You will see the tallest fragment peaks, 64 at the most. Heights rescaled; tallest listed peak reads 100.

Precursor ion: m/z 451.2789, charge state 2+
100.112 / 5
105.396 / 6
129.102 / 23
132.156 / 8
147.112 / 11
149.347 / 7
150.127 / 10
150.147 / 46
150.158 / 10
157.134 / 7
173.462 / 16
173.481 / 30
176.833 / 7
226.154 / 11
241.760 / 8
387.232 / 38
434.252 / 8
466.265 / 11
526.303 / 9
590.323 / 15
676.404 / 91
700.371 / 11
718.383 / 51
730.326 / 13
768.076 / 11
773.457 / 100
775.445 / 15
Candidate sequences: {"KPPLFATK": 0.95}
Chemical formula: C44H72N10O10
Error: -0.0 ppm
Explained intensity: 51%
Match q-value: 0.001
Species: Schizosaccharomyces japonicus
Order taken from the database: P3-L4, F5-T7
What each peak is: y(1) (147.11), y(4) (466.27), y(6) (676.40), y(7) (773.46), y(7)^2 (387.23), b(2) (226.15), y(1)-H2O (129.10), internal PPLFA (526.30)

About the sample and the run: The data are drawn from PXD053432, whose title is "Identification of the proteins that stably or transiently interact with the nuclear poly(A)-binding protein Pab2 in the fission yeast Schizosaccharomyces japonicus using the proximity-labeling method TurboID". Organism(s): Schizosaccharomyces japonicus. Protein cleavage by trypsin. Instrument = Orbitrap Fusion; fragmentation = HCD.